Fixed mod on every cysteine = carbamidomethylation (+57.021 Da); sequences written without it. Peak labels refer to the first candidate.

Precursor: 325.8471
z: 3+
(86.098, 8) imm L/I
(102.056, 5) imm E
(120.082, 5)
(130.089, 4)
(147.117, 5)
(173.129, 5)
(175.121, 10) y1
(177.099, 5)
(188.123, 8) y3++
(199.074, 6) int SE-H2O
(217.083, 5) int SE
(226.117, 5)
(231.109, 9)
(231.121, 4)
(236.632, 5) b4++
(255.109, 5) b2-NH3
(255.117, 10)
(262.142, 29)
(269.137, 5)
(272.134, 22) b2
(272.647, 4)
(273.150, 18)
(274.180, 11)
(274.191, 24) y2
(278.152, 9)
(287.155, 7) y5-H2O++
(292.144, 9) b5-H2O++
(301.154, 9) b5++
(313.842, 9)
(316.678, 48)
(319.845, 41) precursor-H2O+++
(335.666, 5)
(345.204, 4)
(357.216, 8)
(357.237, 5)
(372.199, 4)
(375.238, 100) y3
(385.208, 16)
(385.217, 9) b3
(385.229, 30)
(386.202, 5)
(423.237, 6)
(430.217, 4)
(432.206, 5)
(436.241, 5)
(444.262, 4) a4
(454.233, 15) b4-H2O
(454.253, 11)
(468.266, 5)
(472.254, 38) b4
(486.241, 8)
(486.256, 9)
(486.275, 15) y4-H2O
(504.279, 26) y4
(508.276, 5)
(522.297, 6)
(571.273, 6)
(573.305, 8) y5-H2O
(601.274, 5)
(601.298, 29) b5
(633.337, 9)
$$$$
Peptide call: DRLSETVR
Estimated probability: 0.99
Chemical formula: C39H70N14O15; Precursor error: +5.1 ppm; Intensity explained: 54%; Cleavages seen: 6 of 7; Measured neutral mass: 974.519 Da

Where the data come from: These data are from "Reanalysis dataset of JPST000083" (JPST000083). Sample origin: Homo sapiens. Sample conditions: strain: 414C2 induced pluripotent stem cell line; material: cells. For digestion, trypsin was used. For these measurements the instrument was TripleTOF 5600.